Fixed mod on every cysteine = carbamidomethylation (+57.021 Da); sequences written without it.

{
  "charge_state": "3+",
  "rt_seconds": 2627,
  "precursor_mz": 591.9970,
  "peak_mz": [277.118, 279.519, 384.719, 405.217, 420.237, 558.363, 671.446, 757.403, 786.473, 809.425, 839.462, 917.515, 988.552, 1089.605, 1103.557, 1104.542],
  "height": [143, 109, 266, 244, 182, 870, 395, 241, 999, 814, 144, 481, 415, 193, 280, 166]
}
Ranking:
#1 LSGAVGSLTAMDLGAVAIK - highly likely, 90%
Mods: none
Elemental formula: C77H136N20O25S
Calculated monoisotopic mass: 1772.9706 Da
Precursor mass error: -0.8 ppm
Share of listed intensity explained: 59%
Backbone bonds with an ion: 6 of 18
Source protein: Probable acetyl-CoA acetyltransferase (FEAC_16510, A0A0D8FTW0)
Residues: 17-35
Organism: Ferrimicrobium acidiphilum
Stretches of unproven order: L1-L8, G14-K19
Peak labels:
558.36	y6
671.45	y7
786.47	y8
839.46	b10-H2O
917.52	y9
988.55	y10
1089.61	y11

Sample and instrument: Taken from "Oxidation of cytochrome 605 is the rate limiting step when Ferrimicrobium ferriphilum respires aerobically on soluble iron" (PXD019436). Organism(s): Ferrimicrobium acidiphilum DSM 19497. Digest: trypsin. For these measurements the instrument was Orbitrap Fusion and fragmentation was done by HCD.